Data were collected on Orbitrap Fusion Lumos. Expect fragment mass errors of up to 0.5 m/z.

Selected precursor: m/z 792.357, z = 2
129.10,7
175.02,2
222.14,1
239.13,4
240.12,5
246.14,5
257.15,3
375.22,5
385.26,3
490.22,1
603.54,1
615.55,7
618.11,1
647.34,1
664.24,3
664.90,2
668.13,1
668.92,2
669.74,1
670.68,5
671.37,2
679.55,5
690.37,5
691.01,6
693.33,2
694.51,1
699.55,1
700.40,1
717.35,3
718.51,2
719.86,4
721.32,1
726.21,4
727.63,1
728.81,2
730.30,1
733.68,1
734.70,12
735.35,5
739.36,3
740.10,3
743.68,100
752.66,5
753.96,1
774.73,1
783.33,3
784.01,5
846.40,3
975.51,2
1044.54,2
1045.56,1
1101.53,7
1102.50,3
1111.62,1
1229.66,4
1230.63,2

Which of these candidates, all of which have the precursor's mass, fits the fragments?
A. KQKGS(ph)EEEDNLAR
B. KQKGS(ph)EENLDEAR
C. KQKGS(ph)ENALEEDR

B
Looking at matched b and y ions, we get 10 for A, 12 for B and 7 for C.

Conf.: 0.99
Marked peaks: 743.68 is parent-H3PO4++, 615.55 is y11-H3PO4++, 1101.53 is y10-H3PO4+, 375.22 is y3+, 679.55 is y12-H3PO4++, 240.12 is b2-NH3+, 246.14 is y2+, 1229.66 is y11-H3PO4+, 239.13 is b2-H2O+, 717.35 is y6+, 385.26 is b3+, 1102.50 is y10-H3PO4+ isotope, 664.24 is y11++, 257.15 is b2+, 783.33 is parent-H2O++, 846.40 is y7+, 975.51 is y8+, 175.02 is y1+, 1230.63 is y11-H3PO4+ isotope, 1044.54 is y9-H3PO4+, 1111.62 is b10-H3PO4+, 1045.56 is y9-H3PO4+ isotope